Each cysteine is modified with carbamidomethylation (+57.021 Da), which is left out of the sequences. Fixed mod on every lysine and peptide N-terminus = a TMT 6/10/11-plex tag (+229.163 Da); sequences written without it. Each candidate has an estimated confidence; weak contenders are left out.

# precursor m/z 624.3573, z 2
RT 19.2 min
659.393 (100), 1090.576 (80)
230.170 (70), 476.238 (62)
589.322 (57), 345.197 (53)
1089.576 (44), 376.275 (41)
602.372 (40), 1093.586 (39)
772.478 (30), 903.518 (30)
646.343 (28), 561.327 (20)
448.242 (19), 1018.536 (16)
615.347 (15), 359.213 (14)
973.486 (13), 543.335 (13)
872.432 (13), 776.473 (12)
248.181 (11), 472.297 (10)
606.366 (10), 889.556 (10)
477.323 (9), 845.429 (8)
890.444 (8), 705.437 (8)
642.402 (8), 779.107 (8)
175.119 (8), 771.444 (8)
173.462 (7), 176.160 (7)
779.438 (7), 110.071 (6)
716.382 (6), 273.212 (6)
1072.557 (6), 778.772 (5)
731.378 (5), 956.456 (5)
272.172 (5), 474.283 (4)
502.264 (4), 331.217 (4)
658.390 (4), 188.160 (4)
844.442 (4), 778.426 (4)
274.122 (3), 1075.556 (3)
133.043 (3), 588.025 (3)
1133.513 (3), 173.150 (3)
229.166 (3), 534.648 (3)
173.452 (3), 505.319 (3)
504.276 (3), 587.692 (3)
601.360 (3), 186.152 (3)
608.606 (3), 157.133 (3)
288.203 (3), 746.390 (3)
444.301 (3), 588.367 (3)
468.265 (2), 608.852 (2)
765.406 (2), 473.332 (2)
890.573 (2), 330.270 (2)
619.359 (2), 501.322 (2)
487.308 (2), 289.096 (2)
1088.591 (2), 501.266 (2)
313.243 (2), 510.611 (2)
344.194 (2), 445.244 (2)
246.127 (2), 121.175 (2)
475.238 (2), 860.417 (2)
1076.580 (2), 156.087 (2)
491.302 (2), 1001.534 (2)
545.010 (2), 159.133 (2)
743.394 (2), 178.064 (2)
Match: DMIGPEK
Match confidence: 99%
Monoisotopic mass: 1246.6997 Da | Precursor error: +0.3 ppm | Share of listed intensity explained: 52% | Bonds covered: 6 of 6 | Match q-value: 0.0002 | From protein: Mitochondrial enolase superfamily member 1 (ENOSF1, Q7L5Y1) | Protein positions: 239-245 | Organism: Homo sapiens | Observed mass: 1246.700 Da
Matched peaks: y1 +K = 376.275, y2 +E = 505.319, y3 +P = 602.372, y4 +G = 659.393, y5 +I = 772.478, y6 +M = 903.518, b1 +D = 345.197, b2 +M = 476.238, b3 +I = 589.322, b4 +G = 646.343, b5 +P = 743.394, b6 +E = 872.432, y2-H2O = 487.308, a2 = 448.242, a3 = 561.327, a6 = 844.442, precursor-H2O^2 = 615.347, whole tag = 230.170
Probable second peptide in the scan: ELAVETK (2+), giving b2 = 472.297, y2 = 477.323, b3 = 543.335, y3 = 606.366, b4 = 642.402, y4 = 705.437, b5 = 771.444, y5 = 776.473, y6 = 889.556

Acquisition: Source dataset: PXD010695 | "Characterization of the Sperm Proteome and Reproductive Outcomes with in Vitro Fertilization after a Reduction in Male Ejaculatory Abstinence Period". Sample source (organism): Homo sapiens. Sample conditions: material: sperm from semen; clinical group: normal. The proteins underwent trypsin digestion. Run on Orbitrap Fusion, fragmented with HCD.